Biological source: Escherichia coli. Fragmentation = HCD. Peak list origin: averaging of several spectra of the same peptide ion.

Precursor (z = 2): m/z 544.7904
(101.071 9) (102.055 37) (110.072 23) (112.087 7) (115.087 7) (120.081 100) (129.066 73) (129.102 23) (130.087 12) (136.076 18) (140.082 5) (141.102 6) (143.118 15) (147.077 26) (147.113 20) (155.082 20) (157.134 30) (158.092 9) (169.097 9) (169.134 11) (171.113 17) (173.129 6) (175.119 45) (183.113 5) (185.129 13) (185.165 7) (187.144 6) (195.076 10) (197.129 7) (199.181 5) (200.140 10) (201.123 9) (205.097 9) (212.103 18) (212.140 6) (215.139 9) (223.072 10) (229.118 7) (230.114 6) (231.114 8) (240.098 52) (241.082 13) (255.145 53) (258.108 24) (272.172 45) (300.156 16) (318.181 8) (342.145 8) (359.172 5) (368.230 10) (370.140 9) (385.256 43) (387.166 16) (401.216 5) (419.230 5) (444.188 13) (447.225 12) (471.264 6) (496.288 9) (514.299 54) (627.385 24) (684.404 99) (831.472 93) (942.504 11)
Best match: EQFGLELPR 99%
Modified residues: none
Chemical formula: C49H77N13O15
Bonds covered: 7 of 8
Protein match: Murein DD-endopeptidase MepS/Murein LD-carboxypeptidase (mepS, P0AFV4)
Location: 104-112
Ion assignments:
175.119,y1
272.172,y2
385.256,y3
514.299,y4
627.385,y5
684.404,y6
831.472,y7
258.108,b2
158.092,y1-NH3
255.145,y2-NH3
368.230,y3-NH3
496.288,y4-H2O
942.504,y8-NH3
471.264,y8-H2O²⁺
240.098,b2-H2O
241.082,b2-NH3
387.166,b3-H2O
444.188,b4-H2O
102.055,a1
230.114,a2
143.118,int. GL-CO
171.113,int. GL
205.097,int. FG
300.156,int. GLE
318.181,int. FGL
447.225,int. FGLE
101.071,immonium Q
112.087,immonium R-NH3
120.081,immonium F